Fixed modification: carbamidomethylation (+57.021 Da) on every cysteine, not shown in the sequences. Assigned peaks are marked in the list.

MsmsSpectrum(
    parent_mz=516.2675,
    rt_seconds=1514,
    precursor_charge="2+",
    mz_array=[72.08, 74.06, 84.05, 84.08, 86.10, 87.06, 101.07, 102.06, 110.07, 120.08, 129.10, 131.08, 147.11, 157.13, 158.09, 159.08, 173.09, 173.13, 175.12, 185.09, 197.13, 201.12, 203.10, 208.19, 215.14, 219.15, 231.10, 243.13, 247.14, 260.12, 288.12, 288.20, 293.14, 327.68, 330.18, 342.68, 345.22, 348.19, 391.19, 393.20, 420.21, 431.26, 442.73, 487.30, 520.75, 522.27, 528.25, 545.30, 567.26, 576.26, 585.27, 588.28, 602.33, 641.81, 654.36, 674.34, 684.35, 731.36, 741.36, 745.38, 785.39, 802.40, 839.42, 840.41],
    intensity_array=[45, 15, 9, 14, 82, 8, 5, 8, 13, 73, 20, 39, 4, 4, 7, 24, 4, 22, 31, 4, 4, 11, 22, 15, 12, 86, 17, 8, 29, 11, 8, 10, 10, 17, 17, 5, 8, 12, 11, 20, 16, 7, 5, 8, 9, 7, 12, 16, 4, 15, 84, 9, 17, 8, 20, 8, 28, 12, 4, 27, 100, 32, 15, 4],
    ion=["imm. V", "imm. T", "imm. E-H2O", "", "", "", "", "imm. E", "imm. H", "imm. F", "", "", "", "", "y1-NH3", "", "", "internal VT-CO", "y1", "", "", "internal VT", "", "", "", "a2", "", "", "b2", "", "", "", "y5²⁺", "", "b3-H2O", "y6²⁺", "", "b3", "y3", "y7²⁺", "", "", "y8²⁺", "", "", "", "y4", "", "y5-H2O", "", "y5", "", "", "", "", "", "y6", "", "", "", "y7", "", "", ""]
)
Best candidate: FVTVGHSER
Estimated probability: 99%
Modified residues: none; Precursor mass error: +0.8 ppm; Explained intensity: 53%; Bonds covered: 7 of 8; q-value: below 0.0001; Protein: Triosephosphate isomerase (tpiA, A0A9R0U818); Organism: Amycolatopsis mediterranei

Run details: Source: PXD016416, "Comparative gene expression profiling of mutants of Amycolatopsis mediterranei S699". organism=Amycolatopsis mediterranei S699. Proteome profiling compares wild type Amycolatopsis mediterranei S699 with the mutant DCO#34, which produces 24-desmethylrifamycin B, at 42 h and 96 h of growth to study how rifamycin and its analog are made. A strain that does not produce the analog serves as negative control. Sample conditions: material: cells. Digestion was done with trypsin. Which instrument? Q Exactive.